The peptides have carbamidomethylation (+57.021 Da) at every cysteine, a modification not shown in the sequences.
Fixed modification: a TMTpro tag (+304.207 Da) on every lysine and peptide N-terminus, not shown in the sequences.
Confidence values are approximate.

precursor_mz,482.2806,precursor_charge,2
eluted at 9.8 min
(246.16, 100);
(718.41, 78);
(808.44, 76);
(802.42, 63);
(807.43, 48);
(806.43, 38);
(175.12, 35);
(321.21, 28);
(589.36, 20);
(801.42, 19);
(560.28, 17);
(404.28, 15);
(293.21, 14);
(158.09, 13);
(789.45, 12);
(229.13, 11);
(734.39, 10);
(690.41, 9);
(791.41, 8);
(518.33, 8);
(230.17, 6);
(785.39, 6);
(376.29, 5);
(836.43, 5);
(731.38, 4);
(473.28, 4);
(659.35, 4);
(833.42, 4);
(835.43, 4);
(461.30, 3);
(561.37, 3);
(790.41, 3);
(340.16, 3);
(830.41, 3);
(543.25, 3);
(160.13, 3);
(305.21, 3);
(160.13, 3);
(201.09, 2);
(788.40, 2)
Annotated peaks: 175.12 -> y1+ | 246.16 -> y2+ | 560.28 -> y6+ | 404.28 -> b1+ | 461.30 -> b2+ | 518.33 -> b3+ | 589.36 -> b4+ | 718.41 -> b5+ | 789.45 -> b6+ | 158.09 -> y1-NH3+ | 229.13 -> y2-NH3+ | 543.25 -> y6-NH3+ | 376.29 -> a1+ | 561.37 -> a4+ | 690.41 -> a5+ | 473.28 -> precursor-H2O++ | 201.09 -> int(AE) | 305.21 -> cleaved tag
Rank 1: VGGAEAR
Confidence in the match: 99%
Competing matches: n/a
Formula: C34[13C]7H71N11[15N]2O13; Mass error: -0.3 ppm; Share of listed intensity explained: 49%; Specificity: one end was not made by the enzyme

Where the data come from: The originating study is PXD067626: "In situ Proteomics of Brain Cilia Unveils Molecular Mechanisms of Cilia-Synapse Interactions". Source species: Mus musculus. Sample details: extract: streptavidin-enriched biotinylated proteins; fraction: fraction 10. Peptides were produced with trypsin as the protease. The fragments were produced by HCD.